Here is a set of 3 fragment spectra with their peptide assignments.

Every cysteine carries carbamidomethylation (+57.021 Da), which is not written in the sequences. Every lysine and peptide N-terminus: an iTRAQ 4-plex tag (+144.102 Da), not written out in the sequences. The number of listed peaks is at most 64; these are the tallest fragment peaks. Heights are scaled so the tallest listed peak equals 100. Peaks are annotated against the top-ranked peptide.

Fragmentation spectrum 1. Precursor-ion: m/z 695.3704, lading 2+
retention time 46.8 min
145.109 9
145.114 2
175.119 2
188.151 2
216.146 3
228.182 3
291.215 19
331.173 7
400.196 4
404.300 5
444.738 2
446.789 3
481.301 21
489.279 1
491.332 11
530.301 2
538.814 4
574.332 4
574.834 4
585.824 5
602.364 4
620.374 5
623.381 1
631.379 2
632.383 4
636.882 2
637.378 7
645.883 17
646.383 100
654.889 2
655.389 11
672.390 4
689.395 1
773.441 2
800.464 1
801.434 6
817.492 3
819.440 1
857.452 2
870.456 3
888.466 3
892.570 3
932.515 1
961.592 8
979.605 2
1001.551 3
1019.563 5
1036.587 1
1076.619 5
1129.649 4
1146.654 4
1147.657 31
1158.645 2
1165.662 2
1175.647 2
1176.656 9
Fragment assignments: intact tag (145.109), a1 (188.151), b1 (216.146), y1 (291.215), b2 (331.173), b3-H3PO4 (400.196), y2 (404.300), b6-H3PO4^2+ (444.738), y5^2+ (446.789), y6-H3PO4^2+ (481.301), internal KES (489.279), y3 (491.332), y7-H3PO4^2+ (538.814), y4-H2O (602.364), y4 (620.374), parent-H3PO4^2+ (646.383), b4-H3PO4 (672.390), b5-H3PO4 (801.434), b6-H3PO4 (888.466), y5 (892.570), y6-H3PO4 (961.592), b7-H3PO4 (1001.551), y7-H3PO4 (1076.619)
Putative peptide: ADS(ph)KESLK (99%)

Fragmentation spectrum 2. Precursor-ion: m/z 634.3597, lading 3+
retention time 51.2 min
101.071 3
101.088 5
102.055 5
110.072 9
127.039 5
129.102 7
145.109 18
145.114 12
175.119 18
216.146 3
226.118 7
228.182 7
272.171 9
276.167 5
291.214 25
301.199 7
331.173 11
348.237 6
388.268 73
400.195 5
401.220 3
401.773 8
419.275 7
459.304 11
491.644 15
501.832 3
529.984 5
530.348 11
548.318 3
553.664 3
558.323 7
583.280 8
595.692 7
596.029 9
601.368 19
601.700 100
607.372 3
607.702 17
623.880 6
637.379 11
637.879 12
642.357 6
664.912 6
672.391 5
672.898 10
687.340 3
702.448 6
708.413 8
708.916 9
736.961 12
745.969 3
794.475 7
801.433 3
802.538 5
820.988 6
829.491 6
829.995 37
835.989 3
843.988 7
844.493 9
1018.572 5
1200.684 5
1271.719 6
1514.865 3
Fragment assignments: immonium E (102.055), intact tag (145.109), b1 (216.146), y1 (291.214), b2 (331.173), y2 (388.268), b3-H3PO4 (400.195), b5-H3PO4^2+ (401.220), y5^2+ (401.773), y3 (459.304), y7^2+ (501.832), parent-H3PO4^3+ (601.700), b8-H3PO4^2+ (637.379), b8-H3PO4^2+ iso1 (637.879), b4-H3PO4 (672.391), b9-H3PO4^2+ (672.898), y9^2+ (702.448), b10-H3PO4^2+ (708.413), b10-H3PO4^2+ iso1 (708.916), y10-H3PO4^2+ (736.961), y11-H3PO4^2+ (794.475), b5-H3PO4 (801.433), y5 (802.538)
Putative peptide: ADS(ph)KESLKAAPK (99%)

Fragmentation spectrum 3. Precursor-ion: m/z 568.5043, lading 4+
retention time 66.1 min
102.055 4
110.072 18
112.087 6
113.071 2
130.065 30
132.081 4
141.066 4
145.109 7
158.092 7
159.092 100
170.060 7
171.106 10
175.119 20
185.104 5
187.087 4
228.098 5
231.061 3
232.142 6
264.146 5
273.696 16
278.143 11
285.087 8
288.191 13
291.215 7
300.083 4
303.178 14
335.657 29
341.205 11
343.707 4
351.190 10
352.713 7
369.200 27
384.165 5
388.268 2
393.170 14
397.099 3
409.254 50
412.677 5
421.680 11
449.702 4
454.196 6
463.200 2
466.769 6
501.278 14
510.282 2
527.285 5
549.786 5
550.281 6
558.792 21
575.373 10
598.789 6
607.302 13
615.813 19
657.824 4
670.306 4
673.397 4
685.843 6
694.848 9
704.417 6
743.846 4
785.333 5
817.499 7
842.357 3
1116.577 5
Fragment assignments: immonium E (102.055), immonium H (110.072), immonium R-NH3 (112.087), intact tag (145.109), y1-NH3 (158.092), immonium W (159.092), y1 (175.119), b2^2+ (185.104), internal DD (231.061), b1 (232.142), b3^2+ (278.143), y4^2+ (288.191), y3 (303.178), b4^2+ (335.657), a2 (341.205), y5-H2O^2+ (343.707), b2-H2O (351.190), y5^2+ (352.713), b2 (369.200), b5-H2O^2+ (384.165), b5^2+ (393.170), y6^2+ (409.254), b6-H2O^2+ (412.677), b6^2+ (421.680), b7-H2O^2+ (463.200), y7^2+ (466.769), y8-H3PO4^2+ (501.278), a3 (527.285), y9-H3PO4^2+ (558.792), y4 (575.373), y10-H3PO4^2+ (615.813), b4 (670.306), y12-H3PO4^2+ (694.848), y5 (704.417), b5 (785.333), y6 (817.499), b6 (842.357), y9-H3PO4 (1116.577)
Putative peptide: SHWDDGTNDS(ph)DLEKGAR (98%)

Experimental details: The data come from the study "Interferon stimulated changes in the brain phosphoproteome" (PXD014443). The specimen is from Mus musculus. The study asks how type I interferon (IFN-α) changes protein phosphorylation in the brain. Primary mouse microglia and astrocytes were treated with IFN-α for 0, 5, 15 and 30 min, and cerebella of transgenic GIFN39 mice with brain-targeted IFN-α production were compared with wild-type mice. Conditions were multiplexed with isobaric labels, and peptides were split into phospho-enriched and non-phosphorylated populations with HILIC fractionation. Sample details: material: primary astrocytes; extract: singly phosphorylated peptides; fraction: 2. Digested with trypsin. MS instrument: Q Exactive.